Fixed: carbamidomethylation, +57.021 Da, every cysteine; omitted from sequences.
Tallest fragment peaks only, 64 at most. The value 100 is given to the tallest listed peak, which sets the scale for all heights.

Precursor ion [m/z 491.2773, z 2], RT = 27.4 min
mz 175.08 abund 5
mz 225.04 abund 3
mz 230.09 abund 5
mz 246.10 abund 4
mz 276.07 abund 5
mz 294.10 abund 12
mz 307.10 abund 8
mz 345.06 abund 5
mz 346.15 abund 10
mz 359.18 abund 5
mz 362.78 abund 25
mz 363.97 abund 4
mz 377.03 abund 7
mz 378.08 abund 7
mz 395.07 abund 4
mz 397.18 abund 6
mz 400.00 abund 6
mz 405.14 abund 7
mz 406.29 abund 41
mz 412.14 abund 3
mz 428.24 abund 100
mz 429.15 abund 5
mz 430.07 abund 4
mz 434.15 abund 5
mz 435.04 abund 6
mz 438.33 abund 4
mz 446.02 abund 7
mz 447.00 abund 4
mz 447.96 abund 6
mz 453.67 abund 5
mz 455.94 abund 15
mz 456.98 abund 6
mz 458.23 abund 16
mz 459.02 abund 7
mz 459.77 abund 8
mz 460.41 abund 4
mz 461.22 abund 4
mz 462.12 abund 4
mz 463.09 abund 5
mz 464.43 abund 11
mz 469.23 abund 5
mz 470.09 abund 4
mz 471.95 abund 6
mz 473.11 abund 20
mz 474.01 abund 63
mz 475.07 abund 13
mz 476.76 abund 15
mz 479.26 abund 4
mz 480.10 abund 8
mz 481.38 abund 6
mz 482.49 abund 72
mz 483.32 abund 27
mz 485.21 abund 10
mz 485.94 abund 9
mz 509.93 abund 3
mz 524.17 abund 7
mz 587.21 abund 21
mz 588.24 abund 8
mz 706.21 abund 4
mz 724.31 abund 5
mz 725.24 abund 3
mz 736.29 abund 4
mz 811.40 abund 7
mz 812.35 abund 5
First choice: GLSHEVIAR
How sure: 0.99
Molecular formula: C42H72N14O13 | Error: -0.3 ppm | Bonds covered: 7 of 8 | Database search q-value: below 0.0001 | From protein: DNA primase (dnaG, P0ABS6) | Location: 147-155 | Organism: Escherichia coli | Observed mass: 980.540 Da | Order not fixed by the main ion series: G1-L2
Interpreted peaks:
mz 175.08 abund 5 y1
mz 225.04 abund 3 none
mz 230.09 abund 5 a3
mz 246.10 abund 4 y2
mz 276.07 abund 5 none
mz 294.10 abund 12 y5^2
mz 307.10 abund 8 none
mz 345.06 abund 5 none
mz 346.15 abund 10 none
mz 359.18 abund 5 y3
mz 362.78 abund 25 y6^2
mz 363.97 abund 4 none
mz 377.03 abund 7 none
mz 378.08 abund 7 none
mz 395.07 abund 4 b4
mz 397.18 abund 6 none
mz 400.00 abund 6 none
mz 405.14 abund 7 none
mz 406.29 abund 41 y7^2
mz 412.14 abund 3 none
mz 428.24 abund 100 none
mz 429.15 abund 5 none
mz 430.07 abund 4 none
mz 434.15 abund 5 none
mz 435.04 abund 6 none
mz 438.33 abund 4 none
mz 446.02 abund 7 none
mz 447.00 abund 4 none
mz 447.96 abund 6 none
mz 453.67 abund 5 none
mz 455.94 abund 15 none
mz 456.98 abund 6 none
mz 458.23 abund 16 y4
mz 459.02 abund 7 none
mz 459.77 abund 8 none
mz 460.41 abund 4 none
mz 461.22 abund 4 none
mz 462.12 abund 4 none
mz 463.09 abund 5 none
mz 464.43 abund 11 none
mz 469.23 abund 5 none
mz 470.09 abund 4 none
mz 471.95 abund 6 none
mz 473.11 abund 20 none
mz 474.01 abund 63 none
mz 475.07 abund 13 none
mz 476.76 abund 15 none
mz 479.26 abund 4 none
mz 480.10 abund 8 none
mz 481.38 abund 6 none
mz 482.49 abund 72 precursor-H2O^2
mz 483.32 abund 27 none
mz 485.21 abund 10 none
mz 485.94 abund 9 none
mz 509.93 abund 3 none
mz 524.17 abund 7 b5
mz 587.21 abund 21 y5
mz 588.24 abund 8 y5 isotope
mz 706.21 abund 4 none
mz 724.31 abund 5 y6
mz 725.24 abund 3 none
mz 736.29 abund 4 b7
mz 811.40 abund 7 y7
mz 812.35 abund 5 none

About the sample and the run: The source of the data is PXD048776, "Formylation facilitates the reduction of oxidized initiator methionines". Sample species: Escherichia coli. Conditions of this sample: method: C18 nanoLC, Orbitrap Fusion Lumos, positive mode, DDA CID. Protein cleavage by trypsin. Ion dissociation was performed by CID. Fragment tolerance: 0.5 m/z.